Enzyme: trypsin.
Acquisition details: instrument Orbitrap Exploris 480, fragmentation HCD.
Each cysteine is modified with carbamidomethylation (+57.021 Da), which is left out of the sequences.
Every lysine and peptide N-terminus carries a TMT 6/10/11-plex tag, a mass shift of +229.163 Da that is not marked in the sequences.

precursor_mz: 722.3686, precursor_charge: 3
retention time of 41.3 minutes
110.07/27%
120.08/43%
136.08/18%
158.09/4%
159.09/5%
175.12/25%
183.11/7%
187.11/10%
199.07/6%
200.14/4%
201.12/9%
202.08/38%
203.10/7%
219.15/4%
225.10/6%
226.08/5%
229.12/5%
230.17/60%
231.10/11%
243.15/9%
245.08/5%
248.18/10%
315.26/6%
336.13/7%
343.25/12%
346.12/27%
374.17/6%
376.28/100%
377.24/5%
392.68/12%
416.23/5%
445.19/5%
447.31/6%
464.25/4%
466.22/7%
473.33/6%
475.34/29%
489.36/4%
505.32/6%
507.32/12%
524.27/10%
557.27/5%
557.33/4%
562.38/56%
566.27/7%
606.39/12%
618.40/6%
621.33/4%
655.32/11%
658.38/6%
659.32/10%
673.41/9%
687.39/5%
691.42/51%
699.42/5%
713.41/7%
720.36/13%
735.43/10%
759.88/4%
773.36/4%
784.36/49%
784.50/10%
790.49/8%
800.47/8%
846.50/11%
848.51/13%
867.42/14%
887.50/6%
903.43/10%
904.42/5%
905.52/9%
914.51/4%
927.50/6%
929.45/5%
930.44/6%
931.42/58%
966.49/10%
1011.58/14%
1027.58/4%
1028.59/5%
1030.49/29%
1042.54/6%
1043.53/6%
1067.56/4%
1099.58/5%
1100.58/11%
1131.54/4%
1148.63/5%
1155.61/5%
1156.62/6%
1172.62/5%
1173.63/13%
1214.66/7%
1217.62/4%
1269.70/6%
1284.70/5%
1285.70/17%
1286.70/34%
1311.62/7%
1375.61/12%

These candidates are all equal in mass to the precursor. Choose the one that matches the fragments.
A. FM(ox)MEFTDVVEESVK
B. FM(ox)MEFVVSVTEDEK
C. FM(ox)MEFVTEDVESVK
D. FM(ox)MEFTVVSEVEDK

Candidate C. The matched b and y ions number 9 for A, 8 for B, 14 for C and 7 for D.

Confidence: 95%
Peak labels:
376.28	y1 +K
475.34	y2 +V
562.38	y3 +S
691.42	y4 +E
790.49	y5 +V
905.52	y6 +D
377.24	b1 +F
524.27	b2 +M(ox)
655.32	b3 +M
784.36	b4 +E
931.42	b5 +F
1030.49	b6 +V
1131.54	b7 +T
1375.61	b9 +ED
673.41	y4-H2O
887.50	y6-H2O
720.36	b4-CH4SO
867.42	b5-CH4SO
966.49	b6-CH4SO
1311.62	b9-CH4SO
903.43	a5
346.12	TED internal
445.19	VTED internal
120.08	imm(F)
230.17	tag ion